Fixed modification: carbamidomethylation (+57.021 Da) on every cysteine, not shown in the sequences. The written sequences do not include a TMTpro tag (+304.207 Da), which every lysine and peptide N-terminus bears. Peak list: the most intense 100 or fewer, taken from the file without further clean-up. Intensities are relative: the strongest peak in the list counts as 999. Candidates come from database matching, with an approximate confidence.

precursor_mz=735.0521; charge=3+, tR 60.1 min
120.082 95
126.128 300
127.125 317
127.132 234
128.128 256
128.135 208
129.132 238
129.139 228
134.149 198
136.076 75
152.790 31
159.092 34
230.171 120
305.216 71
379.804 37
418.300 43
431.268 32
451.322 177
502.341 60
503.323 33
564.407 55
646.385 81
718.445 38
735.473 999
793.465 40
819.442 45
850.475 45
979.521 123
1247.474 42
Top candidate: IGGGGFGEIYEAMDLLTR [90%]
Mods: only the fixed ones
Formula: C92[13C]7H156N22[15N]2O30S
Calculated mass: 2202.1315 Da
Share of listed intensity explained: 62%
Backbone bonds with an ion: 7 of 17
Protein match: Tau-tubulin kinase 1 (Ttbk1, Q6PCN3)
Protein positions: 40-57
Taxon: Mus musculus
Peak identities: 120.082 = imm F, 126.128 = reporter, 127.125 = reporter, 127.132 = reporter, 128.128 = reporter, 128.135 = reporter, 129.132 = reporter, 129.139 = reporter, 134.149 = reporter, 136.076 = imm Y, 305.216 = intact tag, 418.300 = b1, 502.341 = y4, 646.385 = b5, 793.465 = b6, 819.442 = y7, 850.475 = b7, 979.521 = b8

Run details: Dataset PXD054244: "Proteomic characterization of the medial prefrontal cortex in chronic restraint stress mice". The biological source of the sample is Mus musculus. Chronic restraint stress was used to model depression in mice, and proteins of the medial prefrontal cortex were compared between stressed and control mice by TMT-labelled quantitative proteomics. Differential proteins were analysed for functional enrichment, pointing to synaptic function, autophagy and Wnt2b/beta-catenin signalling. Sample conditions: material: medial prefrontal cortex. The proteins underwent trypsin digestion. Instrument for these spectra: Orbitrap Fusion Lumos.